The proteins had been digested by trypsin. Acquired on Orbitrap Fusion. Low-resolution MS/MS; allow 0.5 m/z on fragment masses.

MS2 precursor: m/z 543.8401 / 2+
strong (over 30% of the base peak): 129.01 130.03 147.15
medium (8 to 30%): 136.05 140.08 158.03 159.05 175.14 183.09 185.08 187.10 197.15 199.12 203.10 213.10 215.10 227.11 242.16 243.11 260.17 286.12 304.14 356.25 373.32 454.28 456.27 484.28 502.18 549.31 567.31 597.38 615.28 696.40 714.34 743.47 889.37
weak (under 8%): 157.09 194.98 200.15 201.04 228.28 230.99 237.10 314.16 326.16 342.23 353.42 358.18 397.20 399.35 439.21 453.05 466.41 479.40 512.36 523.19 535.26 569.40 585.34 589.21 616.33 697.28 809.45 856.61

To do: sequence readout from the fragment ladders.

The precursor has m/z 543.8401 and charge 2+, which gives a neutral mass of 1085.666 Da.

We read the y series from the C-terminus, starting from water plus a proton (19.018):
y1 147.15: +128.13 = K/Q
y2 260.17: +113.02 = L/I
y3 373.32: +113.15 = L/I
y4 502.18: +128.86 = E
y5 615.28: +113.10 = L/I
y6 743.47: +128.19 = K/Q
y7 856.61: +113.14 = L/I
Final y -> MH+: 230.06 = a gap that fits D + D, or E + T, or M + V (order open)

b ladder, starting at 1.007 for a proton, read from the N-terminus:
b2 230.99: +229.98 = a gap that fits D + D, or E + T, or M + V (order open)
b 585.34: +354.35 = a gap, not read here
b 714.34: +129.00 = E
Difference between MH+ less water and the last b ion: 354.32 = a gap, not read here

Reading, N- to C-terminus: [gap 229.98]L(K/Q)LELL(K/Q) (unresolved stretches are given as masses). L is written for L/I.

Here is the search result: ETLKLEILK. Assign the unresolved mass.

- ET: calculated 230.090, observed 229.98
Total: 1085.670 Da calculated, 1085.666 Da from the precursor.

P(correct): 0.99
Peak annotations: {"147.15": "y1", "260.17": "y2", "373.32": "y3", "502.18": "y4", "615.28": "y5", "743.47": "y6", "856.61": "y7", "479.40": "y8(2+)", "230.99": "b2", "585.34": "b5", "714.34": "b6", "129.01": "y1-H2O", "242.16": "y2-H2O", "243.11": "y2-NH3", "356.25": "y3-NH3", "484.28": "y4-H2O", "597.38": "y5-H2O", "213.10": "b2-H2O", "326.16": "b3-H2O", "454.28": "b4-H2O", "567.31": "b5-H2O", "696.40": "b6-H2O", "809.45": "b7-H2O", "203.10": "a2"}